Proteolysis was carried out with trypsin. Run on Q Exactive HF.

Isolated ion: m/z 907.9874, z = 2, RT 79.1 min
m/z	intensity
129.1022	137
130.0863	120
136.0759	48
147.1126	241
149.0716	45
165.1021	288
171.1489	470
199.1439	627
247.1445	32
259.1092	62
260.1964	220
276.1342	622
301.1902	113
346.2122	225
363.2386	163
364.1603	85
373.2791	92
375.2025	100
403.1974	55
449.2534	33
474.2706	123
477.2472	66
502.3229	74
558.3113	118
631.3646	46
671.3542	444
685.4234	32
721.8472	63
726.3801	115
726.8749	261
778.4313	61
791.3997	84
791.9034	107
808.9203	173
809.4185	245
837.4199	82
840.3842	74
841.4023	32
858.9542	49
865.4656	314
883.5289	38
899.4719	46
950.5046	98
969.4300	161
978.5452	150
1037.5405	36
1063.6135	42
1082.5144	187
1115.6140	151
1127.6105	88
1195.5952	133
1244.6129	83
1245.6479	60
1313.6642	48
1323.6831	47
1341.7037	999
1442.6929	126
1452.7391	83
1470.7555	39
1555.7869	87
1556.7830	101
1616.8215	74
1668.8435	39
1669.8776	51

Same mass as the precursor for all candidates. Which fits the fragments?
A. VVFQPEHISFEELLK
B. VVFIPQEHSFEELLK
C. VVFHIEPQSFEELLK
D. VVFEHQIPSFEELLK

Candidate A. The b and y ion matches total 25 for A, 18 for B, 18 for C and 18 for D.

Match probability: 0.99
Identified fragments: 147.1126 = y1; 260.1964 = y2; 373.2791 = y3; 502.3229 = y4; 631.3646 = y5; 778.4313 = y6; 865.4656 = y7; 978.5452 = y8; 1115.6140 = y9; 558.3113 = y9++; 1341.7037 = y11; 671.3542 = y11++; 1616.8215 = y13; 808.9203 = y13++; 199.1439 = b2; 346.2122 = b3; 474.2706 = b4; 837.4199 = b7; 950.5046 = b8; 1037.5405 = b9; 1313.6642 = b11; 1442.6929 = b12; 721.8472 = b12++; 1555.7869 = b13; 1668.8435 = b14; 129.1022 = y1-H2O; 130.0863 = y1-NH3; 1323.6831 = y11-H2O; 1452.7391 = y12-NH3; 726.3801 = y12-H2O++; 726.8749 = y12-NH3++; 171.1489 = a2; 899.4719 = prec-NH3++; 247.1445 = internal VF; 276.1342 = internal FQ; 364.1603 = internal PEH; 375.2025 = internal VFQ; 477.2472 = internal PEHI; 809.4185 = y13++ 13C; 1556.7830 = b13 13C